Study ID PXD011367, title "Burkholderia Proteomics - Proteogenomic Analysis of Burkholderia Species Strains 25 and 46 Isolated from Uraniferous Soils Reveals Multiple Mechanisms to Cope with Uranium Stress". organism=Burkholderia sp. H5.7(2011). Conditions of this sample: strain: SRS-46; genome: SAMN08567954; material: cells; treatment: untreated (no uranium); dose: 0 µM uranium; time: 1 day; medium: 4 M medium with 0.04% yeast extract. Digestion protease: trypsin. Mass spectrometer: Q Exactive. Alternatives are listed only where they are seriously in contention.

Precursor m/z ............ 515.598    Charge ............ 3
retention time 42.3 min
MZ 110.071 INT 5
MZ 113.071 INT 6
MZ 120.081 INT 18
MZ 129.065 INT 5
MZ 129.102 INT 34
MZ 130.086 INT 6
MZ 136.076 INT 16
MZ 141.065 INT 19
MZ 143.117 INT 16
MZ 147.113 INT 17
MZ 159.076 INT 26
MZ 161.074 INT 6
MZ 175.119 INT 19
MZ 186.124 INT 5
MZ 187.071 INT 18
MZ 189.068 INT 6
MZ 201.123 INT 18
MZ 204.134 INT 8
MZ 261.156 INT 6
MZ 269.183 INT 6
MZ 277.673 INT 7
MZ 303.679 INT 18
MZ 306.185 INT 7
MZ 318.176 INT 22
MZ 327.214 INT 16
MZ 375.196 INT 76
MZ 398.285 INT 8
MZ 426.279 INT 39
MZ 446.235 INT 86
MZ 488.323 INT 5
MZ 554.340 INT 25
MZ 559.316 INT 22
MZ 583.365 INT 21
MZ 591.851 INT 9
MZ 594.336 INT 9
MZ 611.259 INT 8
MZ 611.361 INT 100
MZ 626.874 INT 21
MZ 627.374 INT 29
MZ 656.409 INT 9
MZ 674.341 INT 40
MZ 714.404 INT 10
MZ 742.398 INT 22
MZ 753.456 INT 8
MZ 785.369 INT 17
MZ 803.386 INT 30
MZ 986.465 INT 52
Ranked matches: {"RGIVQGMEDIAGGGGK": 0.99}
Formula: C63H109N21O22S
Calculated mass: 1543.7777 Da
Intensity explained: 72%
Neutral mass: 1543.772 Da
Residues the ladder does not order: R1-I3
Assignments:
129.065 int(AG)
129.102 y1-H2O
130.086 y1-NH3
147.113 y1
161.074 int(GM-CO)
186.124 y2-H2O
189.068 int(GM)
204.134 y2
261.156 y3
277.673 b5²⁺
306.185 b6²⁺
318.176 y4
327.214 b3
375.196 y5
398.285 a4
426.279 b4
446.235 y6
554.340 b5
559.316 y7
583.365 a6
594.336 b6-NH3
611.361 b6
674.341 y8
714.404 a7
742.398 b7
785.369 y9-H2O
803.386 y9
986.465 b9